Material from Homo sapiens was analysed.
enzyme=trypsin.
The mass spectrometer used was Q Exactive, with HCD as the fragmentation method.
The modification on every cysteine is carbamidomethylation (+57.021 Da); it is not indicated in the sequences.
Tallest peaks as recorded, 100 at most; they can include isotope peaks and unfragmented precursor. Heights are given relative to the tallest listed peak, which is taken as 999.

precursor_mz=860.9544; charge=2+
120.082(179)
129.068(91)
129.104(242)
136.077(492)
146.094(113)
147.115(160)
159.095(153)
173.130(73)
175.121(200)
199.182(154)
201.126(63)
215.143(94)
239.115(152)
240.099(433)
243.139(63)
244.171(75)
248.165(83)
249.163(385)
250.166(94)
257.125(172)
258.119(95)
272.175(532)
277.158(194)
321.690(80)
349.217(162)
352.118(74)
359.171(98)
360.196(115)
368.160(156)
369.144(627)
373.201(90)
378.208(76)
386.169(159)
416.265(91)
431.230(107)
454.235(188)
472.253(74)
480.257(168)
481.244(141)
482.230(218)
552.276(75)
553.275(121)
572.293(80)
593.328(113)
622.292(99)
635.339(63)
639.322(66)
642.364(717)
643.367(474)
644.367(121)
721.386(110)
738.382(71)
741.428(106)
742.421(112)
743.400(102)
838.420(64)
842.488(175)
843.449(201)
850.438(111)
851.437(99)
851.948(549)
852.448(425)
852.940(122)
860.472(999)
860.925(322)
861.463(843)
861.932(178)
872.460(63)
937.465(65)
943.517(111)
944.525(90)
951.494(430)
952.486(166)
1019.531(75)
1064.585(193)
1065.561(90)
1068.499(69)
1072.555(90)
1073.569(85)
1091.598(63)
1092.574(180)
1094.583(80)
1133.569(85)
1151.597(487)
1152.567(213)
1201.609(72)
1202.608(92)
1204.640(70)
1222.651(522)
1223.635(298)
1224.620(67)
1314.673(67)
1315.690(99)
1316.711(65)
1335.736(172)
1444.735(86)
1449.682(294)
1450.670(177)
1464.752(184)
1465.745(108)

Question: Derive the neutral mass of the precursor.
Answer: Applying (m/z − 1.00728) × 2 yields 1719.894 Da.

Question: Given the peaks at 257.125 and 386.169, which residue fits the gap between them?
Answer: Spacing 129.044 -> glutamate (E), residue mass 129.043.

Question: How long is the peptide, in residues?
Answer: It contains 15 residues.

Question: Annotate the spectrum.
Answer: 129.104 = y1-18; 147.115 = y1; 173.130 = int(SI-28); 201.126 = int(SI); 215.143 = int(IT); 239.115 = b2-18; 240.099 = b2-17; 248.165 = y2; 257.125 = b2; 349.217 = y3; 368.160 = b3-18; 369.144 = b3-17; 386.169 = b3; 480.257 = y4; 481.244 = b4-18; 482.230 = b4-17; 552.276 = b5-18; 553.275 = b5-17; 593.328 = y5; 639.322 = b6-18; 721.386 = y6; 850.438 = y7; 851.437 = y7 iso1; 851.948 = prec-18(2+); 852.448 = prec-18(2+) iso1; 951.494 = y8; 1064.585 = y9; 1133.569 = y10-18; 1151.597 = y10; 1204.640 = y11-18; 1222.651 = y11; 1223.635 = b11-18; 1224.620 = b11-17; 1335.736 = y12; 1464.752 = y13; 1465.745 = y13 iso1

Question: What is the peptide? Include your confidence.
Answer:
#1 QQEIASITEQLMTTK: 99%
Looks chimeric with: LYTAWAYQHELEETTVPEIQR, charge 3, m/z 859.77; its peaks: 175.121 = y1; 277.158 = b2; 378.208 = b3; 416.265 = y3; 642.364 = y5; 741.428 = y6; 1201.609 = y10